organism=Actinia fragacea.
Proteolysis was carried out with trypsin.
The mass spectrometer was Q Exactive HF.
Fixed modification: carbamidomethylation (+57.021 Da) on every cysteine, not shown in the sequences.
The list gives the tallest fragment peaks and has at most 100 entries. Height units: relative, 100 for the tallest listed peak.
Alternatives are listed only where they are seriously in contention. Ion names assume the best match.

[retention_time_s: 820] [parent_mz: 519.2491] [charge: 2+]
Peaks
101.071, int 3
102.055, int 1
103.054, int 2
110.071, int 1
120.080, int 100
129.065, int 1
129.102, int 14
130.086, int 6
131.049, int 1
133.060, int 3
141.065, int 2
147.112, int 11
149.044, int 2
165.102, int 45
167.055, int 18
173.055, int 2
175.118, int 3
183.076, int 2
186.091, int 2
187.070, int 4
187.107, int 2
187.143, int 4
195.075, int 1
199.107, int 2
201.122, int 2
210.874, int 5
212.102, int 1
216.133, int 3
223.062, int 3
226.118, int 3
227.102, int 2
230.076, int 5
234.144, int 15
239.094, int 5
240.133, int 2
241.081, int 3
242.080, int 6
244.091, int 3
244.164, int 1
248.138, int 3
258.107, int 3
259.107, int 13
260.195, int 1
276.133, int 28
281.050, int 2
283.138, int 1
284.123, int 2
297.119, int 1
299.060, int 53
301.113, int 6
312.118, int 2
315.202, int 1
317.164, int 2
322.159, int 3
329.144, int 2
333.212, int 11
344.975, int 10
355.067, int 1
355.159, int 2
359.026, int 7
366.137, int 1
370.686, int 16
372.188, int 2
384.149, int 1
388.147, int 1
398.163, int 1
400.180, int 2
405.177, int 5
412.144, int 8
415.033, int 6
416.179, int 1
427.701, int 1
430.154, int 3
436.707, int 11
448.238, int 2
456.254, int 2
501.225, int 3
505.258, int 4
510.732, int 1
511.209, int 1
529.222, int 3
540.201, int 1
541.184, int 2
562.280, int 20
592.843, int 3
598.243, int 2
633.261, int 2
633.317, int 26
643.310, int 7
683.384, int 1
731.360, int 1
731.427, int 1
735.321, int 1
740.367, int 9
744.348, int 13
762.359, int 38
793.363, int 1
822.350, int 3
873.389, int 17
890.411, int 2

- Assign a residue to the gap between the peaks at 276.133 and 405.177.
  The residue matching the gap of 129.044 is glutamate (E), residue mass 129.043.

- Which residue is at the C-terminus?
  Lysine (K).

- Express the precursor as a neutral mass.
  The neutral mass is 1036.484 Da, from (m/z − 1.00728) × 2.

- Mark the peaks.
  imm F 120.080, y(8) 762.359, b(2) 276.133, y(7) 633.317, y(6) 562.280, y(2) 234.144, y(1)-H2O 129.102, b(2)-NH3 259.107, y(8)-H2O 744.348, y(9)-H2O^2+ 436.707, y(3) 333.212, y(1) 147.112, y(1)-NH3 130.086, internal-AGGD 301.113, b(3) 405.177, internal-GGD 230.076, y(5) 505.258, y(2)-H2O 216.133, internal-QE 258.107, a(2) 248.138, imm Q 101.071, y(9) 890.411, internal-GD 173.055, y(4) 448.238, internal-QEA 329.144, internal-VS 187.107, y(7)^2+ 317.164, y(3)-H2O 315.202, b(3)-NH3 388.147, internal-AG 129.065, precursor-NH3^2+ 510.732, imm E 102.055

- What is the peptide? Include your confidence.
  FQEAGGDVSK - 0.99

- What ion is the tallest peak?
  Peak at m/z 120.080, assigned imm F: the immonium ion of phenylalanine.